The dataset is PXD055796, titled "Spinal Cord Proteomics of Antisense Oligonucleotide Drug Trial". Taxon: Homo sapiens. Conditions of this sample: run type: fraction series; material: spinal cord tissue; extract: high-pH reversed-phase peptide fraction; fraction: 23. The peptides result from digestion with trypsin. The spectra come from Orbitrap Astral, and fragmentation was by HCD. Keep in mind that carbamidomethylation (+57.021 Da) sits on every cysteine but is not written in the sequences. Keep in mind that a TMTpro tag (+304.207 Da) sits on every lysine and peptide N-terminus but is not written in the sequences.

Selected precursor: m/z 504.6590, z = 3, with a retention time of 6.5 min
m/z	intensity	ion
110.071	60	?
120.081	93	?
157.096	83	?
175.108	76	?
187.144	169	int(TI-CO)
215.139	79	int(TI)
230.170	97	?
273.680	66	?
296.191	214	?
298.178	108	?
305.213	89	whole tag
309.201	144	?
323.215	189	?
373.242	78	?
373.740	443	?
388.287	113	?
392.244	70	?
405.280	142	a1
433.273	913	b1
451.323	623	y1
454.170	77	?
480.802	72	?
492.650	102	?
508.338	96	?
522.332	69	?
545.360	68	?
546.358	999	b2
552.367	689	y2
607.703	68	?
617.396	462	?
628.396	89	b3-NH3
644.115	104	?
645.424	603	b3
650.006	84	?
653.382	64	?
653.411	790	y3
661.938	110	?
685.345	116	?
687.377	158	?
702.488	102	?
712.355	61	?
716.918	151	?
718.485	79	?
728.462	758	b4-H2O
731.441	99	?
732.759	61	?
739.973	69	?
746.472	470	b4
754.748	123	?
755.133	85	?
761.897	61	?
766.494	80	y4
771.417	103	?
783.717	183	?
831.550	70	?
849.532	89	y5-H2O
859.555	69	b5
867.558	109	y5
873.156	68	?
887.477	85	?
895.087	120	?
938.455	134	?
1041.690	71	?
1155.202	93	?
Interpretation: QLVTITTK
Certainty: 99%
Other candidates: none
Theoretical neutral mass: 1510.9580 Da
Mass error: -1.9 ppm
Matched intensity: 56%
Backbone bonds with an ion: 7 of 7
Protein's organism: Homo sapiens
Observed mass: 1510.955 Da
Residues whose order the peaks leave open: none